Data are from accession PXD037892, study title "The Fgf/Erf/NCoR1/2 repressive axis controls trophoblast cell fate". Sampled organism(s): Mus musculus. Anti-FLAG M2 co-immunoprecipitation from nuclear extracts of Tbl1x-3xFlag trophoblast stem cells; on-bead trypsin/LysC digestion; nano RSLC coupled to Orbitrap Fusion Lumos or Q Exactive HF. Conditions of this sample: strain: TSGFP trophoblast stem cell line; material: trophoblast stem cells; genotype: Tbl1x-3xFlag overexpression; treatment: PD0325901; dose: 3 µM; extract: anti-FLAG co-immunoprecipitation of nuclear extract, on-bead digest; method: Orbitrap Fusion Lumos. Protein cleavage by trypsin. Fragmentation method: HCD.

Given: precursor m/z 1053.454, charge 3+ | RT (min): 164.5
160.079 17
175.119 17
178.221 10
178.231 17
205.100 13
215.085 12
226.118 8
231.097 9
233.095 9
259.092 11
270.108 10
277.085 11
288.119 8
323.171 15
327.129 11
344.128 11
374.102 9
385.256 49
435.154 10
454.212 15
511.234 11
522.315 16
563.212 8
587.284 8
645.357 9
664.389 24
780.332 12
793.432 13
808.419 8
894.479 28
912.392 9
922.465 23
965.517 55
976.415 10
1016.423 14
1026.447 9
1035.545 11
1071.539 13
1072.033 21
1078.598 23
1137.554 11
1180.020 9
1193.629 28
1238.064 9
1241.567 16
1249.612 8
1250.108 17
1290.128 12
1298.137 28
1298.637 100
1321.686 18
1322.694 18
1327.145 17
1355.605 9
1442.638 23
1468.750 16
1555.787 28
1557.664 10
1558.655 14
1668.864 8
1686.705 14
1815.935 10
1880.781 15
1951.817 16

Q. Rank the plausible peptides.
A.
  MTEEEVEM(ox)LVAGHEDSNGC(mmts)INYEELVR [almost certain]

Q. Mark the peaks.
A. 175.119: y1 | 645.357: y5 | 808.419: y6 | 922.465: y7 | 1035.545: y8 | 1241.567: y10 | 1355.605: y11 | 1442.638: y12 | 1557.664: y13 | 1686.705: y14 | 912.392: y15^2 | 1880.781: y16 | 1951.817: y17 | 976.415: y17^2 | 233.095: b2 | 215.085: b2-H2O | 344.128: b3-H2O | 205.100: a2 | 1558.655: y13 M+1

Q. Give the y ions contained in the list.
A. y1, y5, y6, y7, y8, y10, y11, y12, y13, y14, y15, y16 and y17.